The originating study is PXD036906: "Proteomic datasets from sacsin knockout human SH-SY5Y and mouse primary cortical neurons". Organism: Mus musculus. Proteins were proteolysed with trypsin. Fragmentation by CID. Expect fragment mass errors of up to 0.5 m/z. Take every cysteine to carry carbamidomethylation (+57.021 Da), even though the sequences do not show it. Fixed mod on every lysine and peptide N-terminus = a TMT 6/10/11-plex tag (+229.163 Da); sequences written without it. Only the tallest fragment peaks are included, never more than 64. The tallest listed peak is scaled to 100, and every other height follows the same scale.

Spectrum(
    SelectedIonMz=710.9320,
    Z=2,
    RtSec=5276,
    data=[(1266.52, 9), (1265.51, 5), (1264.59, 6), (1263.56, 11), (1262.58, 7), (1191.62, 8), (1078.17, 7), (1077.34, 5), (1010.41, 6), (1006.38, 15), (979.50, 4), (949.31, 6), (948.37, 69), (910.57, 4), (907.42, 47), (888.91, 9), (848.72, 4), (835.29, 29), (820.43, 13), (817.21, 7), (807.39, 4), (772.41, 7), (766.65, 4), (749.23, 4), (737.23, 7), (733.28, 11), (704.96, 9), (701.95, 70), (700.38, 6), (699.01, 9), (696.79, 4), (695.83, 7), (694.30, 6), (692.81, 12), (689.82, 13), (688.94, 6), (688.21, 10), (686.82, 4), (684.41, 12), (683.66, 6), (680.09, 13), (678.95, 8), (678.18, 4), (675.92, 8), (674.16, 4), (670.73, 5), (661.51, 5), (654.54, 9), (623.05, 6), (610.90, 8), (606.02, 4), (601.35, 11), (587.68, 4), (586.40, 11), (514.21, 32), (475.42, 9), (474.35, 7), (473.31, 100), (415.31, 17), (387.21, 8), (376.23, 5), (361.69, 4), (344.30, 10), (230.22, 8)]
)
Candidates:
1) NAVSSFLPK - 99%
Mods: only the fixed ones; Formula: C60[13C]8H111N13[15N]2O17; Explained intensity: 62%; Bond coverage: 8 of 8; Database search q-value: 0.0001; Order not fixed by the main ion series: none
Fragment matches: 473.31 is y2, 701.95 is parent-H2O 2+, 948.37 is b7, 907.42 is y6, 514.21 is b3, 835.29 is b6, 415.31 is b2, 1006.38 is y7, 820.43 is y5, 601.35 is b4, 733.28 is y4, 586.40 is y3, 688.21 is b5, 344.30 is b1, 387.21 is a2, 817.21 is b6-H2O, 474.35 is y2 isotope, 949.31 is b7 isotope, 376.23 is y1, 807.39 is a6